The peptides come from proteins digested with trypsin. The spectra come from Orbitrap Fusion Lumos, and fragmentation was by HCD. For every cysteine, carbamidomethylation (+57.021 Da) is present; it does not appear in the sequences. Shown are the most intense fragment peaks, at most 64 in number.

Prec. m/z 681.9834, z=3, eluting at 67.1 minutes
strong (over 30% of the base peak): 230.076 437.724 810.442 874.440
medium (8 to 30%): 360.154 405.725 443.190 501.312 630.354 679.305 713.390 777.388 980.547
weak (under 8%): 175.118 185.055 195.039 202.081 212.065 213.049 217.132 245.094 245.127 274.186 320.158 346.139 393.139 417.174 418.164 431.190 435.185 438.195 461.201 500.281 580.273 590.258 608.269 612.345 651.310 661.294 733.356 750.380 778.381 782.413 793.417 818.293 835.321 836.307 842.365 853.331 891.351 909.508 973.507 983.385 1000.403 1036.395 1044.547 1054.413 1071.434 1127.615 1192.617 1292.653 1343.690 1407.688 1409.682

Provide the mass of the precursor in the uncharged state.
Applying (m/z − 1.00728) × 3 yields 2042.928 Da.

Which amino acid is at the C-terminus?
Arginine [R].

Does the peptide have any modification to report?
Yes. To report: oxidation on M12.

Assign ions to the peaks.
175.118 y1
274.186 y2
501.312 y4
630.354 y5
777.388 y6
874.440 y7
437.724 y7 2+
973.507 y8
1044.547 y9
1292.653 y11
1407.688 y12
230.076 b2
393.139 b3
853.331 b7
1000.403 b8
1071.434 b9
612.345 y5-H2O
713.390 y6-CH4SO
810.442 y7-CH4SO
405.725 y7-CH4SO 2+
909.508 y8-CH4SO
980.547 y9-CH4SO
1127.615 y10-CH4SO
1343.690 y12-CH4SO
212.065 b2-H2O
213.049 b2-NH3
835.321 b7-H2O
836.307 b7-NH3
1054.413 b9-NH3
202.081 a2
217.132 PF-CO internal
245.094 PM[+15.9949] internal
245.127 PF internal
320.158 TFA internal
360.154 PFD internal
435.185 DTFA internal
461.201 PFDT internal
608.269 PFDTF internal
679.305 PFDTFA internal

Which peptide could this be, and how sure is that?
* DNYPFDTFAVPM[+15.9949]EQVVR, 0.99

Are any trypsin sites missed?
No, none.

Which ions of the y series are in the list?
y1, y2, y4, y5, y6, y7, y8, y9, y11 and y12.

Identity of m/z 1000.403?
At m/z 1000.403: b8, corresponding to the first 8 residues (DNYPFDTF), charge 1+.

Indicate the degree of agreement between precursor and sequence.
The error is -6.1 ppm, given a calculated m/z of 681.9875.